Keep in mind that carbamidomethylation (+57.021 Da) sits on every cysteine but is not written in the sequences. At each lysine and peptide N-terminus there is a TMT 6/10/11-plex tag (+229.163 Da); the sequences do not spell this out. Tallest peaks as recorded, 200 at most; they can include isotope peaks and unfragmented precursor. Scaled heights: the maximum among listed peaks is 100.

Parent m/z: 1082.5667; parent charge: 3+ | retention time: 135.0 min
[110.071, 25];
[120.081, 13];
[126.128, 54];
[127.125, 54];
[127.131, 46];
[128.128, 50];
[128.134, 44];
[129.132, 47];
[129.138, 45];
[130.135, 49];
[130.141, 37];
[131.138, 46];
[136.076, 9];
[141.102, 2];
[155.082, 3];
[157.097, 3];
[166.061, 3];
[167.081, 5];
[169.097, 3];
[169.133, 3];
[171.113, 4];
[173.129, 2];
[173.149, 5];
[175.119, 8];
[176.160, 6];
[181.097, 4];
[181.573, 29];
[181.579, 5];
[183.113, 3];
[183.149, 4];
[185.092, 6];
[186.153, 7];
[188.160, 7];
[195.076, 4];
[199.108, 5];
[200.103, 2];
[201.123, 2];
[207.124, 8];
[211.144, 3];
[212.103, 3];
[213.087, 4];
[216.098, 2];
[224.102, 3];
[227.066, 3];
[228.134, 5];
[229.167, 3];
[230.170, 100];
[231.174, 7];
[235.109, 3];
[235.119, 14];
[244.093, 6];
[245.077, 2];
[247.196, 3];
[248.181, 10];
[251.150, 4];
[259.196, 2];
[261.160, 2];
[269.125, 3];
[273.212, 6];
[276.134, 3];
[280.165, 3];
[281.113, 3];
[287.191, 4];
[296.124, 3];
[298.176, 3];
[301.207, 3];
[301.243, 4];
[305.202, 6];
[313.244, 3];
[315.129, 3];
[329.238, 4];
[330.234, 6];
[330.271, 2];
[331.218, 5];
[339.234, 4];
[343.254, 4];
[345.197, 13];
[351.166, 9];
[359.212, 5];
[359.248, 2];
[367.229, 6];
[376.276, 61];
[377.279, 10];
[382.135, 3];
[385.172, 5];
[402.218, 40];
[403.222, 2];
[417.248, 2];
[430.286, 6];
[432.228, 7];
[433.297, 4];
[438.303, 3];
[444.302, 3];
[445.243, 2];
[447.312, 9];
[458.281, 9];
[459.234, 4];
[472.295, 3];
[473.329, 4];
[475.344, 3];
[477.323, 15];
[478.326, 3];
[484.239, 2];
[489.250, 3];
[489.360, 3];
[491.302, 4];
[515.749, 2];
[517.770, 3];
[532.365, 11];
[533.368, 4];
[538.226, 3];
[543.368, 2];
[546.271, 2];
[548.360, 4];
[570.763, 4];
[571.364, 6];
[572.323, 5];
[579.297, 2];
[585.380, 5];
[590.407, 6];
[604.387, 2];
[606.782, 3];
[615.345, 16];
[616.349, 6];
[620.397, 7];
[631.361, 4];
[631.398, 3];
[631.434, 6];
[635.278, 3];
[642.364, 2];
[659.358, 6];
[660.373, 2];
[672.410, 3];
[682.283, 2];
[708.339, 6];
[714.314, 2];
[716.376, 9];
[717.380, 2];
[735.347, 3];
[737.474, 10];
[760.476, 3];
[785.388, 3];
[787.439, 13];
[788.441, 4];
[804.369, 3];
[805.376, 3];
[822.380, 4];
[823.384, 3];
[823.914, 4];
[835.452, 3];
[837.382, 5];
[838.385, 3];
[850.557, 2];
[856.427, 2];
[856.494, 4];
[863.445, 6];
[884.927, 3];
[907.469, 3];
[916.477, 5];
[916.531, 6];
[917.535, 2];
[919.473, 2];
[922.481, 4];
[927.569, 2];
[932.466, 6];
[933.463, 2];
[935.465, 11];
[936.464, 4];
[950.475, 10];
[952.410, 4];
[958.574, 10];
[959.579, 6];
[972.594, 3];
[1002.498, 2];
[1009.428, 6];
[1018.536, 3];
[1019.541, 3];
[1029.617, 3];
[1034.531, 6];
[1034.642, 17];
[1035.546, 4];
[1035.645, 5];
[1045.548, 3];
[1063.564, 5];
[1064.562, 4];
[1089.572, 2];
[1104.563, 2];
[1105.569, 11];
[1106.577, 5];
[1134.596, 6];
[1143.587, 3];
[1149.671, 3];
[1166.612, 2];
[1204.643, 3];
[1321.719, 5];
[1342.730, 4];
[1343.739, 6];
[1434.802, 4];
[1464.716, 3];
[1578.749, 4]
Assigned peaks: 376.276: y_1 +K, 475.344: y_2 +V, 532.365: y_3 +G, 631.434: y_4 +V, 760.476: y_5 +E, 958.574: y_7 +PT, 1029.617: y_8 +A, 1342.730: y_11 +PSE, 287.191: b_1 +G, 402.218: b_2 +D, 459.234: b_3 +G, 735.347: b_5 +P[+15.9949]Y, 822.380: b_6 +S, 935.465: b_7 +L, 1034.531: b_8 +V, 1105.569: b_9 +A, 1204.643: b_10 +V, 359.248: y_1-NH3, 804.369: b_6-H2O, 259.196: a_1, 907.469: a_7, 315.129: int(AQD), 385.172: int(APSE), 484.239: int(PTEVG), 136.076: Y immonium, 230.170: cleaved tag, 126.128: reporter, 127.125: reporter, 127.131: reporter, 128.128: reporter, 128.134: reporter, 129.132: reporter, 129.138: reporter, 130.135: reporter, 130.141: reporter, 131.138: reporter, 231.174: cleaved tag isotope, 377.279: y_1 isotope, 403.222: b_2 isotope, 533.368: y_3 isotope, 805.376: b_6-H2O isotope, 823.384: b_6 isotope, 936.464: b_7 isotope, 959.579: y_7 isotope, 1106.577: b_9 isotope, 1343.739: y_11 isotope
Potential peptides:
1. GDGP[+15.9949]YSLVAVINSAQDAPSEAPTEVGVK: 40%

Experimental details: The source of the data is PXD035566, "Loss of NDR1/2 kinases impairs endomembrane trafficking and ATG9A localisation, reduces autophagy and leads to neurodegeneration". Source organism: Mus musculus. Digestion: trypsin. Spectra were acquired by HCD fragmentation; the instrument was Orbitrap Eclipse.